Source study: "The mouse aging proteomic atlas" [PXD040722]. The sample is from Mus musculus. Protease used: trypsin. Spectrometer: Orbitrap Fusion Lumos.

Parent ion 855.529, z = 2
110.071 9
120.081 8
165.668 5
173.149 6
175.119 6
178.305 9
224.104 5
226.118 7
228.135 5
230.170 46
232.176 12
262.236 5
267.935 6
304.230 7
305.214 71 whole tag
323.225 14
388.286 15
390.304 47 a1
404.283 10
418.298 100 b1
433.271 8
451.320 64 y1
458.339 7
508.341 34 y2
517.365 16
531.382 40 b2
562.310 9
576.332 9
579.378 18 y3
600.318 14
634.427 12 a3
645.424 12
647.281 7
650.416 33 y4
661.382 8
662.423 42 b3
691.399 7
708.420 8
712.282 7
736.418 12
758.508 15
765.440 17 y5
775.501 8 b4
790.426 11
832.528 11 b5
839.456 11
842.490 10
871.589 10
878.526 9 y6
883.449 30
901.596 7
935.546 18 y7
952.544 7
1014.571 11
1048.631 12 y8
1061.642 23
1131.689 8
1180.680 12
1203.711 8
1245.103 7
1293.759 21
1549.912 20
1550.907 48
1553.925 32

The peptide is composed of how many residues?
It has 11 residues.

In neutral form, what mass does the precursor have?
Take the m/z, subtract 1.00728, multiply what remains by 2, and you get 1709.043 Da.

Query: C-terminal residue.
Residue: lysine (K).

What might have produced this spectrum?
[+304.2071]-ILMLGLDAAGK[+304.2071], 99%